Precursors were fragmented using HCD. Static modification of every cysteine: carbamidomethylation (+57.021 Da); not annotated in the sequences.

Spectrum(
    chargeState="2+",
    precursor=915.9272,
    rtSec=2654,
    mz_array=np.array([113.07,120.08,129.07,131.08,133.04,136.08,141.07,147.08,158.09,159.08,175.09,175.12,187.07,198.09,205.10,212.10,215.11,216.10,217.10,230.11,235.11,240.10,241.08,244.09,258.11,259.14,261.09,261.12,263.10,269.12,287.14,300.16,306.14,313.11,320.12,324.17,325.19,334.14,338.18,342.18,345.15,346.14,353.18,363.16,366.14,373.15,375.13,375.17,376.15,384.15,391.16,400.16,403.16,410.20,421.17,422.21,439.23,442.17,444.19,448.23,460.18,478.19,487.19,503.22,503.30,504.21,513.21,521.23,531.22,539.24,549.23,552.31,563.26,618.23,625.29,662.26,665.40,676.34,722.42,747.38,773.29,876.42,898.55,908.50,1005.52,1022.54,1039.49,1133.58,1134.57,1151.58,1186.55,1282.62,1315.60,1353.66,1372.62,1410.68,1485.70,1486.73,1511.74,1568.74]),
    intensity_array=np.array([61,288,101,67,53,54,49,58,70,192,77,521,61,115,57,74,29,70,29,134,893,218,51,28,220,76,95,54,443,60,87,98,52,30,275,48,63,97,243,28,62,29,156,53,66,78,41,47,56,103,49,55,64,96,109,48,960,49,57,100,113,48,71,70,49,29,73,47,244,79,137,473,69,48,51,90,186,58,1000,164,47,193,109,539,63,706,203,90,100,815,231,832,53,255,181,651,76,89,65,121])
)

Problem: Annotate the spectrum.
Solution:
| m/z | ion |
|---|---|
| 175.12 | y_1 +R |
| 338.18 | y_2 +Y |
| 439.23 | y_3 +T |
| 552.31 | y_4 +I |
| 665.40 | y_5 +L |
| 722.42 | y_6 +G |
| 908.50 | y_7 +W |
| 1022.54 | y_8 +N |
| 1151.58 | y_9 +E |
| 1282.62 | y_10 +M |
| 1353.66 | y_11 +A |
| 1410.68 | y_12 +G |
| 1568.74 | y_14 +GT |
| 263.10 | b_2 +DF |
| 320.12 | b_3 +G |
| 421.17 | b_4 +T |
| 478.19 | b_5 +G |
| 549.23 | b_6 +A |
| 158.09 | y_1-NH3 |
| 422.21 | y_3-NH3 |
| 1005.52 | y_8-NH3 |
| 1133.58 | y_9-H2O |
| 403.16 | b_4-H2O |
| 460.18 | b_5-H2O |
| 531.22 | b_6-H2O |
| 662.26 | b_7-H2O |
| 235.11 | a_2 |
| 521.23 | a_6 |
| 129.07 | int(GA) |
| 131.08 | int(GT-CO) |
| 141.07 | int(GT-H2O) |
| 159.08 | int(GT) |
| 198.09 | int(GTG-H2O) |
| 205.10 | int(FG) |
| 212.10 | int(TGA-H2O) |
| 216.10 | int(GTG) |
| 230.11 | int(TGA) |
| 244.09 | int(EN) |
| 261.09 | int(ME) |
| 287.14 | int(GTGA) |
| 306.14 | int(FGT) |
| 363.16 | int(FGTG) |
| 487.19 | int(ENWG) |
| 120.08 | Imm-F |
| 136.08 | Imm-Y |

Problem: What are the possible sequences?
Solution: DFGTGAMENWGLITYR - 0.99